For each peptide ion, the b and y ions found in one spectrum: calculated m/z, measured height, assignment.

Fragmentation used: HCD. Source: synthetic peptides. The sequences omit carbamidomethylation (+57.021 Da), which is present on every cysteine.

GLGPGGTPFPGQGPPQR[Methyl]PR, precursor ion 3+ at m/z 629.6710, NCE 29
171.11 (4) (b2)
228.13 (3) (b3)
411.24 (2) (y7^2)
540.28 (1) (b7)
552.31 (11) (y10^2)
625.84 (3) (y11^2)
674.37 (100) (y12^2)
724.89 (11) (y13^2)
753.40 (11) (y14^2)
781.91 (20) (y15^2)
830.44 (9) (y16^2)
858.95 (11) (y17^2)

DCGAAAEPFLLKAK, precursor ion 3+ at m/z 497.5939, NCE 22
218.15 (1) (y2)
276.06 (24) (b2)
333.09 (5) (b3)
346.24 (2) (y3)
404.12 (5) (b4)
408.77 (28) (y7^2)
459.33 (4) (y4)
473.29 (2) (y8^2)
475.16 (4) (b5)
508.81 (10) (y9^2)
544.33 (23) (y10^2)
546.20 (6) (b6)
572.41 (5) (y5)
579.85 (11) (y11^2)
608.36 (100) (y12^2)
675.24 (6) (b7)
719.48 (3) (y6)
816.53 (18) (y7)
945.58 (2) (y8)

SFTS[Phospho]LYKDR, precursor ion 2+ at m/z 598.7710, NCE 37
175.12 (79) (y1)
235.11 (7) (b2)
290.15 (23) (y2)
291.16 (6) (y4^2)
336.16 (6) (b3)
347.70 (6) (y5^2)
418.24 (32) (y3)
581.30 (100) (y4)
694.39 (65) (y5)

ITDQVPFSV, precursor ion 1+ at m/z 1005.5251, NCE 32
205.12 (8) (y2)
215.14 (26) (b2)
330.17 (9) (b3)
352.19 (11) (y3)
449.24 (100) (y4)
458.22 (57) (b4)
548.31 (9) (y5)
557.29 (27) (b5)
654.35 (2) (b6)

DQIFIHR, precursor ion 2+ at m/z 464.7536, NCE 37
175.12 (58) (y1)
244.09 (100) (b2)
286.67 (4) (y4^2)
312.18 (31) (y2)
343.21 (1) (y5^2)
357.18 (10) (b3)
425.26 (40) (y3)
572.33 (92) (y4)
685.41 (46) (y5)

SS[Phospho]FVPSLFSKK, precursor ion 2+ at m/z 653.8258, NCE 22
147.11 (2) (y1)
255.04 (2) (b2)
275.21 (1) (y2)
362.24 (3) (y3)
402.11 (5) (b3)
403.74 (2) (y7^2)
501.17 (23) (b4)
509.31 (3) (y4)
526.81 (6) (y9^2)
610.31 (2) (y10^2)
709.42 (2) (y6)
798.34 (1) (b7)
806.48 (100) (y7)
905.55 (8) (y8)
1052.61 (3) (y9)

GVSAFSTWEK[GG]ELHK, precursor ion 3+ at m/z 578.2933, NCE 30
147.11 (17) (y1)
157.10 (38) (b2)
244.13 (9) (b3)
284.17 (14) (y2)
315.17 (2) (b4)
384.72 (2) (y5^2)
397.26 (8) (y3)
526.30 (9) (y4)
542.28 (10) (y7^2)
592.81 (20) (y8^2)
636.32 (39) (y9^2)
709.86 (63) (y10^2)
745.38 (21) (y11^2)
768.44 (17) (y5)
788.89 (100) (y12^2)
793.88 (2) (b13^2)
897.48 (23) (y6)
1083.56 (20) (y7)
1184.61 (11) (y8)
1271.64 (9) (y9)
1418.71 (3) (y10)

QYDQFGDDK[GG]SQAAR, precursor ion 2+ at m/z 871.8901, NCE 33
175.12 (22) (y1)
246.16 (13) (y2)
292.13 (7) (b2)
317.19 (15) (y3)
407.16 (31) (b3)
445.25 (10) (y4)
532.28 (34) (y5)
535.21 (6) (b4)
604.79 (5) (y10^2)
774.42 (41) (y6)
889.45 (36) (y7)
1004.48 (24) (y8)
1061.50 (100) (y9)
1208.57 (61) (y10)
1336.62 (15) (y11)
1451.65 (21) (y12)

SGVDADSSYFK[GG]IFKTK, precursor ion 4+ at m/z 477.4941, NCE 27
145.06 (20) (b2)
147.11 (27) (y1)
244.13 (11) (b3)
248.16 (21) (y2)
359.16 (23) (b4)
376.26 (13) (y3)
396.90 (13) (y8^3)
430.19 (23) (b5)
439.78 (16) (y6^2)
513.31 (84) (y7^2)
523.32 (22) (y4)
545.22 (16) (b6)
594.84 (100) (y8^2)
636.41 (23) (y5)
638.36 (65) (y9^2)
681.87 (64) (y10^2)
719.28 (8) (b8)
739.39 (46) (y11^2)
774.91 (19) (y12^2)
832.42 (48) (y13^2)
878.55 (11) (y6)
1025.61 (7) (y7)

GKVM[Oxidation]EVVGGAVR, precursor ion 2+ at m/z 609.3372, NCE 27
175.12 (24) (y1)
186.12 (89) (b2)
274.19 (7) (y2)
285.19 (46) (b3)
345.22 (3) (y3)
402.25 (13) (y4)
432.23 (21) (b4)
459.27 (80) (y5)
467.24 (9) (y9^2)
516.78 (53) (y10^2)
558.34 (90) (y6)
561.27 (21) (b5)
580.83 (19) (y11^2)
657.40 (56) (y7)
660.34 (37) (b6)
759.41 (34) (b7)
786.45 (79) (y8)
816.43 (5) (b8)
933.48 (100) (y9)
944.49 (11) (b10)
1032.55 (72) (y10)
1043.56 (10) (b11)

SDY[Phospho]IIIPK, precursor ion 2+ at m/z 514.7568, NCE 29
147.11 (11) (y1)
203.07 (14) (b2)
244.17 (100) (y2)
357.25 (23) (y3)
446.10 (35) (b3)
470.33 (8) (y4)
471.24 (5) (y7^2)
559.18 (46) (b4)
583.42 (10) (y5)
672.26 (29) (b5)
785.35 (5) (b6)
826.45 (23) (y6)
941.47 (8) (y7)

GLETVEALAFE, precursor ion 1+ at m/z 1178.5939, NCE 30
148.06 (17) (y1)
171.11 (25) (b2)
295.13 (25) (y2)
300.16 (69) (b3)
366.17 (14) (y3)
401.20 (88) (b4)
500.27 (23) (b5)
629.31 (24) (b6)
700.35 (100) (b7)
813.44 (48) (b8)
884.47 (17) (b9)